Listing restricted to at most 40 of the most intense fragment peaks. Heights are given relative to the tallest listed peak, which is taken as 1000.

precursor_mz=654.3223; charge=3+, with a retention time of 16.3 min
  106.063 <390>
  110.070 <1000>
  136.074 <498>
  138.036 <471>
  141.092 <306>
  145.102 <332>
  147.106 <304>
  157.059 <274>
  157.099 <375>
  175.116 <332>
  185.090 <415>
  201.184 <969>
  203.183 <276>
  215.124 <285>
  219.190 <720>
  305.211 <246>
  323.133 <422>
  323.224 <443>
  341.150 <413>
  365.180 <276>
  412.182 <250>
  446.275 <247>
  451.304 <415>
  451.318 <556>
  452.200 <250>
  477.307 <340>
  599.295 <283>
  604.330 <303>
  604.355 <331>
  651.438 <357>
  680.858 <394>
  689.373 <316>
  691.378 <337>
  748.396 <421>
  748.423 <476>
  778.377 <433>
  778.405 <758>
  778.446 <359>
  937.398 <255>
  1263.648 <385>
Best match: (ac)-AASSAGNPPTSSLSSSAALSR - 0.90
Molecular formula: C79H133N25O33; Theoretical neutral mass: 1959.9498 Da; Mass error: -2.4 ppm; Bond coverage: 8 of 20; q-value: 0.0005
Peak labels:
157.099,a2
175.116,y1
185.090,b2
215.124,y4-NH3++
341.150,b4-H2O
412.182,b5-H2O
446.275,y4
604.330,y6
680.858,y14++
691.378,y7
778.405,y8
1263.648,y13

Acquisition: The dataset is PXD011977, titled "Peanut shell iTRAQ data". Organism: Arachis hypogaea. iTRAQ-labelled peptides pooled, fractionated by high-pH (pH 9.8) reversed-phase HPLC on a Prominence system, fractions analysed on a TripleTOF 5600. Experimental condition: run type: fraction series; material: shell; extract: high-pH reversed-phase peptide fraction; itraq channels: mixed treatment conditions. The proteins underwent trypsin digestion. Data were collected on TripleTOF 5600.